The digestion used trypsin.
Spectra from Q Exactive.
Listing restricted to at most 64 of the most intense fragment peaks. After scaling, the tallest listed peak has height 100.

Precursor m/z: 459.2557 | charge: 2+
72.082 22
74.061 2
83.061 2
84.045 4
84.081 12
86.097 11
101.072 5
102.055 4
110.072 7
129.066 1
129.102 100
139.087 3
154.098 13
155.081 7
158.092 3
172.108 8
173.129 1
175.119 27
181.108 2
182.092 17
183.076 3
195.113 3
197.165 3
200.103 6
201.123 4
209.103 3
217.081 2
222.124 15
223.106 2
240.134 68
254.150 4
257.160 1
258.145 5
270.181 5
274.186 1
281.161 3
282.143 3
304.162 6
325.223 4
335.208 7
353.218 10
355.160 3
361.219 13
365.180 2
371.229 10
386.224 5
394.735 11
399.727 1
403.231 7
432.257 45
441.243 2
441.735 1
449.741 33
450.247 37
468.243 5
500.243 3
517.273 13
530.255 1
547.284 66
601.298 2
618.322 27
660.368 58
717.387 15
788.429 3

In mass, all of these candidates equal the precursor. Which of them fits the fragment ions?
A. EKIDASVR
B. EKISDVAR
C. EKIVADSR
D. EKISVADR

EKIDASVR, option A.

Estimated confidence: firm
Peak assignments: 72.082 (Imm-V) | 84.045 (Imm-E-18) | 84.081 (Imm-K-17) | 86.097 (Imm-L/I) | 102.055 (a1) | 158.092 (y1-17) | 175.119 (y1) | 240.134 (b2-18) | 257.160 (y2-17) | 258.145 (b2) | 274.186 (y2) | 353.218 (b3-18) | 361.219 (y3) | 371.229 (b3) | 386.224 (y7-17^2) | 394.735 (y7^2) | 432.257 (y4) | 450.247 (parent-18^2) | 468.243 (b4-18) | 530.255 (y5-17) | 547.284 (y5) | 660.368 (y6)
Looks chimeric with: QAVTNVER (2+), giving 200.103 (b2) | 304.162 (y2) | 403.231 (y3) | 517.273 (y4) | 618.322 (y5) | 717.387 (y6) | 788.429 (y7)